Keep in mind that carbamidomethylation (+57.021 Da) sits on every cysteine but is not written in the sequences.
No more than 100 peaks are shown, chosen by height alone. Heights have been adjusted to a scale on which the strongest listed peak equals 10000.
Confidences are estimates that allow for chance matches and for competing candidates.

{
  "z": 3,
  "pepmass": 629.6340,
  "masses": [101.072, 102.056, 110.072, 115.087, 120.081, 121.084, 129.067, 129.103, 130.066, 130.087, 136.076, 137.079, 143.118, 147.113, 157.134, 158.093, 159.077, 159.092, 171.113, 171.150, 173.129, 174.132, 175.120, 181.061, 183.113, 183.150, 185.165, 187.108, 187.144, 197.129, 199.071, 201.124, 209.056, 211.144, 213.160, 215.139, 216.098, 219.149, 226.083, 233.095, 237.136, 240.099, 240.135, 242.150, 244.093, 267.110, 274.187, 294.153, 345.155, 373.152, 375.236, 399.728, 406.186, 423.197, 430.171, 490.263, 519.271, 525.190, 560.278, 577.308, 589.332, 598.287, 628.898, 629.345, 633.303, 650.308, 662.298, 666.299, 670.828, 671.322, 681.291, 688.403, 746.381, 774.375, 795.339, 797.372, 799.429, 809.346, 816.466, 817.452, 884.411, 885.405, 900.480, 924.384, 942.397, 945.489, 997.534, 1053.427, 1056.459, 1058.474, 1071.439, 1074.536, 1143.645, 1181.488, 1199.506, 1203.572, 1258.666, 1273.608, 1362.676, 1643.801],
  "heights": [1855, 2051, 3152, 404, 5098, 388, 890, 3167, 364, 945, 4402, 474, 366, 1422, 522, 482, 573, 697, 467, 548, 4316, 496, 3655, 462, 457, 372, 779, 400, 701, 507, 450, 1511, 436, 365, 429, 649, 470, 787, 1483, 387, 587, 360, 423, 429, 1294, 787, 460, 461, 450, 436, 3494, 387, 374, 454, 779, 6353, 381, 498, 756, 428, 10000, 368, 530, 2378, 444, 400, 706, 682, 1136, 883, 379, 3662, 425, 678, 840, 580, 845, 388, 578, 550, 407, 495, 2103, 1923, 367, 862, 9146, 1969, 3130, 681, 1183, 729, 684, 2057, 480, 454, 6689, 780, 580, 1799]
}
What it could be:
* ENFGVHEEEQVVDTVR [99%]
Modified residues: none | Precursor mass error: -0.2 ppm | Share of listed intensity explained: 53% | Bond coverage: 12 of 15 | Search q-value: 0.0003 | Protein: Uncharacterized protein (Tb07.27M11.240, Q57WU0) | Residues: 90-105 | Neutral mass: 1885.880 Da | Order not shown by the fragments: E1-N2, F3-V5
Fragment annotation:
y5	589.332
y4	490.263
immonium F	120.081
internal-TV-CO	173.129
y6	688.403
y1	175.120
y3	375.236
immonium H	110.072
b10-H2O	1181.488
a1	102.056
b9-H2O	1053.427
b8-H2O	924.384
immonium Q	101.072
y14	1643.801
internal-TV	201.124
b2-H2O	226.083
b2	244.093
b9	1071.439
y11++	670.828
y7-NH3	799.429
b7-H2O	795.339
internal-HE	267.110
b4-H2O	430.171
y9	1074.536
b6-H2O	666.299
internal-VH	237.136
y7	816.466
internal-TV-CO isotope	174.132
y1-NH3	158.093
b10	1199.506
a2	216.098
y2	274.187
internal-TV-H2O	183.113
internal-GVHE	423.197
y10	1203.572
b3-H2O	373.152
immonium F isotope	121.084
y7-H2O++	399.728
b8	942.397

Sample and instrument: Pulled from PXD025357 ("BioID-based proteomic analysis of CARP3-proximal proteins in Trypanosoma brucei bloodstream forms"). organism=Trypanosoma brucei. Peptides were generated by digestion with trypsin. The mass spectrometer used for acquisition was Q Exactive. Fragment peaks have been charge-reduced to 1+ wherever their charge could be determined.